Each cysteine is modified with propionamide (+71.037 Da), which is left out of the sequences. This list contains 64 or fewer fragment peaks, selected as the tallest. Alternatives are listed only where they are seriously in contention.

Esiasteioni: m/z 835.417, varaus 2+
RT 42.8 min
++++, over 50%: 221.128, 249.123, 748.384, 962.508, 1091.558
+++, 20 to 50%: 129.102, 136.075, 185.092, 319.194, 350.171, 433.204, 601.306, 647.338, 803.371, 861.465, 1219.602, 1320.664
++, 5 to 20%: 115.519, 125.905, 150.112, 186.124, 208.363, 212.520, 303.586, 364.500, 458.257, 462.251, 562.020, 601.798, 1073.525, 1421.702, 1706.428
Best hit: TFTTQETITNAE(me)TAK, probability 0.90
Molecular formula: C71H116N18O28
Backbone bonds with an ion: 10 of 14
Species: Bos taurus
Measured neutral mass: 1668.819 Da
Stretches of unproven order: T1-F2, N10-A11, T13-K15
Fragment annotation: 129.102 -> y(1)-H2O | 221.128 -> a(2) | 249.123 -> b(2) | 319.194 -> y(3) | 350.171 -> b(3) | 433.204 -> b(4)-H2O | 462.251 -> y(4) | 601.306 -> y(11)-H2O 2+ | 601.798 -> y(11)-NH3 2+ | 647.338 -> y(6) | 748.384 -> y(7) | 861.465 -> y(8) | 962.508 -> y(9) | 1091.558 -> y(10) | 1219.602 -> y(11) | 1320.664 -> y(12) | 1421.702 -> y(13)

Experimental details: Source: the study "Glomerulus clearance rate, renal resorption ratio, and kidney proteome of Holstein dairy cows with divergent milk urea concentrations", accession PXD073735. Derived from Bos taurus. Experimental condition: strain: German Holstein; material: kidney cortex and medulla; medium: total mixed ration, 15% crude protein. The peptides come from proteins digested with trypsin. Instrument of acquisition: Q Exactive HF.